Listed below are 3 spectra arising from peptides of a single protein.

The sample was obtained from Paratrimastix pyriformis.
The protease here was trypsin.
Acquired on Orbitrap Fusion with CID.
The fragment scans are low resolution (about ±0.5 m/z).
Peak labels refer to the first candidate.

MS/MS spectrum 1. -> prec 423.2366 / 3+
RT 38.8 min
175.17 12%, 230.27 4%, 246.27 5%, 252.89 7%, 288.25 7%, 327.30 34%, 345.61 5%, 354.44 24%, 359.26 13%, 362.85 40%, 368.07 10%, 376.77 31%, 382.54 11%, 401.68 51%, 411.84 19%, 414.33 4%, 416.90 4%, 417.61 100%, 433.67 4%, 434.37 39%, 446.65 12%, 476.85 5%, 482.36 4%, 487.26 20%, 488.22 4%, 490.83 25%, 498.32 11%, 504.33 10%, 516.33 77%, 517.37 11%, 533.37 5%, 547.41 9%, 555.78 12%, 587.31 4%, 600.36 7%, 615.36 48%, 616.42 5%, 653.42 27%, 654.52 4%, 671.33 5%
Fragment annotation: 175.17 = y1, 288.25 = y2, 516.33 = y4, 653.42 = y5, 327.30 = y5^2, 359.26 = b1, 487.26 = b2, 615.36 = b3, 376.77 = b4^2, 434.37 = b5^2, 490.83 = b6^2, 547.41 = b7^2, 498.32 = y4-18, 587.31 = a3, 417.61 = p-18^3, 488.22 = b2 isotope, 517.37 = y4 isotope, 616.42 = b3 isotope, 654.52 = y5 isotope
First choice: (+229.16)-EQQHDLIR
Probability: 0.99
Close rivals: -

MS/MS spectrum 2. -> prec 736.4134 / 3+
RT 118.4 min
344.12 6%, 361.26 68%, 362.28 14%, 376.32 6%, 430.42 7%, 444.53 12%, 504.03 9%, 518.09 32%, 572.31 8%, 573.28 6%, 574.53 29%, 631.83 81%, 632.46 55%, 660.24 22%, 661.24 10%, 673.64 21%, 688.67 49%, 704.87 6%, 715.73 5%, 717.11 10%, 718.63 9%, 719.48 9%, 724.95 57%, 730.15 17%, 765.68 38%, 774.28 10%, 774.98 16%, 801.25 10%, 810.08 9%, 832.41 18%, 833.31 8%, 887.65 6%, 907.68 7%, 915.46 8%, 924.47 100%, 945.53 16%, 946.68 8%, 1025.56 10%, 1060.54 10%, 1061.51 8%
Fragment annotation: 361.26 = y2, 660.24 = y5, 832.41 = y7, 945.53 = y8, 1060.54 = y9, 724.95 = y13^2, 887.65 = b5, 444.53 = b5^2, 518.09 = b6^2, 574.53 = b7^2, 631.83 = b8^2, 688.67 = b9^2, 924.47 = b14^2, 344.12 = y2-17, 730.15 = b10-18^2, 765.68 = b11-18^2, 362.28 = y2 isotope, 661.24 = y5 isotope, 833.31 = y7 isotope, 946.68 = y8 isotope, 1061.51 = y9 isotope
First choice: (+229.16)-K(+229.16)TAGAFLDLTAPSDWR
Probability: 0.99
Close rivals: -

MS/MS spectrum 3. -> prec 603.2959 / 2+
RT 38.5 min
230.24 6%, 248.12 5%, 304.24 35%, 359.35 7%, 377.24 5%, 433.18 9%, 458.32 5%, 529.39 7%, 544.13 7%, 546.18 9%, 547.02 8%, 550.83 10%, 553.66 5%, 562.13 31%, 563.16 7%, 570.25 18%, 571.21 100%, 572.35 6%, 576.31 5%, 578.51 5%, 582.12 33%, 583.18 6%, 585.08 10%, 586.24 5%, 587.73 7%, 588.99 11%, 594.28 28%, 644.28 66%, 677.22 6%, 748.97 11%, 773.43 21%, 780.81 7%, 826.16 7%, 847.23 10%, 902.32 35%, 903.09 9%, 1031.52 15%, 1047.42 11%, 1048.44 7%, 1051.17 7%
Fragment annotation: 304.24 = y2, 433.18 = y3, 562.13 = y4, 677.22 = y5, 847.23 = y7, 359.35 = b1, 458.32 = b2, 529.39 = b3, 644.28 = b4, 773.43 = b5, 902.32 = b6, 1031.52 = b7, 544.13 = y4-18, 594.28 = p-18^2, 563.16 = y4 isotope
First choice: (+229.16)-EVADEEER
Probability: 0.99
Close rivals: -

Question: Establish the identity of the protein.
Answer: F-box domain-containing protein (PAPYR_180, A0ABQ8UV29).